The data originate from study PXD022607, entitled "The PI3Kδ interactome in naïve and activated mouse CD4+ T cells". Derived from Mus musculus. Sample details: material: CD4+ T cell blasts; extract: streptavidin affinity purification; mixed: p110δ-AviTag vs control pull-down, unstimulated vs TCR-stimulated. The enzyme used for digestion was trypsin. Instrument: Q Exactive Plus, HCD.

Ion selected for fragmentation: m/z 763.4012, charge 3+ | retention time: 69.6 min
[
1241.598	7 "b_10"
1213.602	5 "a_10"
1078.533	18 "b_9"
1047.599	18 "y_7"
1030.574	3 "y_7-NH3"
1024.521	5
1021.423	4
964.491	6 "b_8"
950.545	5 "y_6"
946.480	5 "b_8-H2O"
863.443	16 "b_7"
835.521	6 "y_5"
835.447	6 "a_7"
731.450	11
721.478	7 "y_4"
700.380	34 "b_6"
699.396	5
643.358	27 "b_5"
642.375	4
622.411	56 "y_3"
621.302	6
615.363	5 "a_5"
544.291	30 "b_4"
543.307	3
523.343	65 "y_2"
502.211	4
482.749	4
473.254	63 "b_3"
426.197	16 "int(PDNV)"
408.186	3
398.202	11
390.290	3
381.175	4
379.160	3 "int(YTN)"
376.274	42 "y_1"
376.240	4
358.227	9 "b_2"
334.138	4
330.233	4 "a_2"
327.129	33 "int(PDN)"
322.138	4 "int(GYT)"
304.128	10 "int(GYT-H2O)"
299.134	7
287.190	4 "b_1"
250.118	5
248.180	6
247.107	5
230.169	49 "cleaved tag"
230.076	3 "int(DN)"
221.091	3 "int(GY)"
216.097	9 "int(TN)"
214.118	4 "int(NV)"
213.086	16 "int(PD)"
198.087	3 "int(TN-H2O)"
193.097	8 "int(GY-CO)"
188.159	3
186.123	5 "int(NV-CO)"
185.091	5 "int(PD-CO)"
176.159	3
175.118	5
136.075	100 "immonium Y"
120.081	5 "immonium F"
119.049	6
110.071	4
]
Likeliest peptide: [TMT6plex]-GAN[Deamidated]AVGYTNYPDNVVFK[TMT6plex]
ID confidence: very strong, 99%
Mods: a TMT 6/10/11-plex tag on the N-terminus, deamidation on N3 and a TMT 6/10/11-plex tag on K17; Precursor mass error: -3.2 ppm; Cleavages seen: 16 of 16; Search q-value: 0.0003; Measured neutral mass: 2287.182 Da